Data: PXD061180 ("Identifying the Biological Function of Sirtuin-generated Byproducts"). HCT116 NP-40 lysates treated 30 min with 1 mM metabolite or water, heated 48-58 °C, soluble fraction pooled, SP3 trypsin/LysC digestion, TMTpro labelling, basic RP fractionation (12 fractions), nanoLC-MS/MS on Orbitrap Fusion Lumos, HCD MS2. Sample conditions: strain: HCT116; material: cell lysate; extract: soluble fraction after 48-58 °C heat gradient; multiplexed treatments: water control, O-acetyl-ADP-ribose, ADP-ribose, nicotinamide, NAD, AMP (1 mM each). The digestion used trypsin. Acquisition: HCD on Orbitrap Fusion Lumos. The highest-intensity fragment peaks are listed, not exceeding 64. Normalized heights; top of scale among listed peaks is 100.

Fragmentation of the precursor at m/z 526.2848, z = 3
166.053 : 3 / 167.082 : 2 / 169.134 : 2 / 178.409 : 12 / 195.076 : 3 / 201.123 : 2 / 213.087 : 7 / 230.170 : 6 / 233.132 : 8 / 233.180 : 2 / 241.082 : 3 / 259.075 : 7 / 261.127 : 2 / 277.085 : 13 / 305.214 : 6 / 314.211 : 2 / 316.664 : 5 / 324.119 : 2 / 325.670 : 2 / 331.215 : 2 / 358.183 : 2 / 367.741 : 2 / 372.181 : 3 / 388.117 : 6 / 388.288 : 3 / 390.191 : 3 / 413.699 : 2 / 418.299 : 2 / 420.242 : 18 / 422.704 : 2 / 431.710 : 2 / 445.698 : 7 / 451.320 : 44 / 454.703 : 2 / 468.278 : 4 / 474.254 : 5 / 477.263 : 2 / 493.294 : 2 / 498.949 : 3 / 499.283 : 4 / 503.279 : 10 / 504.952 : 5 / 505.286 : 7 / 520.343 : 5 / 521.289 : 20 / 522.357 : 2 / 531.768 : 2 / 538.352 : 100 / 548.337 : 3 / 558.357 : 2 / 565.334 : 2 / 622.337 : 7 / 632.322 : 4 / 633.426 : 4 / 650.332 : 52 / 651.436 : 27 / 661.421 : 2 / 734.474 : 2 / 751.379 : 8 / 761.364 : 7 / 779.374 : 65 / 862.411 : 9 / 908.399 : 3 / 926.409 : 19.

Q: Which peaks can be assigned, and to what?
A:
201.123 internal LS
233.132 internal M(ox)L-CO
259.075 internal EM(ox)-H2O
261.127 internal M(ox)L
277.085 internal EM(ox)
305.214 tag ion
420.242 b1
451.320 y1
493.294 a2
503.279 b2-H2O
504.952 prec-CH4SO³⁺
505.286 prec-CH4SO³⁺ iso1
520.343 y2-H2O
521.289 b2
538.352 y2
622.337 a3
632.322 b3-H2O
633.426 y3-H2O
650.332 b3
651.436 y3
734.474 y4-CH4SO
751.379 a4
761.364 b4-H2O
779.374 b4
862.411 b5-CH4SO
908.399 b5-H2O
926.409 b5

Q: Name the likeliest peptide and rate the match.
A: (tmtpro)-DTEEM(ox)LSK(tmtpro)
Est. probability: 0.99

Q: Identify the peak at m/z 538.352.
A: m/z 538.352 is identified as y2, representing the last 2 residues (SK), charge 1+.

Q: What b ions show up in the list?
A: b1, b2, b3, b4 and b5.